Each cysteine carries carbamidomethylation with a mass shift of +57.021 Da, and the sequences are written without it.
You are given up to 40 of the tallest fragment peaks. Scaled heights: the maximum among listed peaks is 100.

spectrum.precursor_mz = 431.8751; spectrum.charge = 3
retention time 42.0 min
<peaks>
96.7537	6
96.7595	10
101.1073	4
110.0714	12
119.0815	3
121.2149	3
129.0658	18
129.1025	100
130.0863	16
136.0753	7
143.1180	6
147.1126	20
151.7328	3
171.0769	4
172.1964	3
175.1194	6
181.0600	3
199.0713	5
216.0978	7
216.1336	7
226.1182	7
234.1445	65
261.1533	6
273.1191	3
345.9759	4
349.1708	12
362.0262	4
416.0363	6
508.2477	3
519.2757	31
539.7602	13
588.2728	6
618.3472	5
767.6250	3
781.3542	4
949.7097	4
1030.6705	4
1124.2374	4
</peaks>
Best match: TNGCDKVGIDSK (prob. 99%)
Precursor mass error: +0.3 ppm | Explained intensity: 69% | Cleavages seen: 7 of 11 | From protein: methenyltetrahydrofolate cyclohydrolase (TRIADDRAFT_50697, B3S4R1) | Residues whose order the peaks leave open: T1-N2, C4-K6, G8-I9
Peak annotations:
101.1073	imm(K)
129.1025	y(1)-H2O
130.0863	y(1)-NH3
147.1126	y(1)
199.0713	b(2)-NH3
216.0978	b(2)
216.1336	y(2)-H2O
234.1445	y(2)
273.1191	b(3)
349.1708	y(3)
519.2757	y(5)
539.7602	y(10)²⁺
588.2728	y(11)-NH3²⁺
618.3472	y(6)

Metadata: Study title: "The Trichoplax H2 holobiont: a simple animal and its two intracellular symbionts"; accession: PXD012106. Taxon: Trichoplax sp. H2. Proteins were subjected to digestion with trypsin. Mass spectrometer: Q Exactive. Fragmentation method: HCD.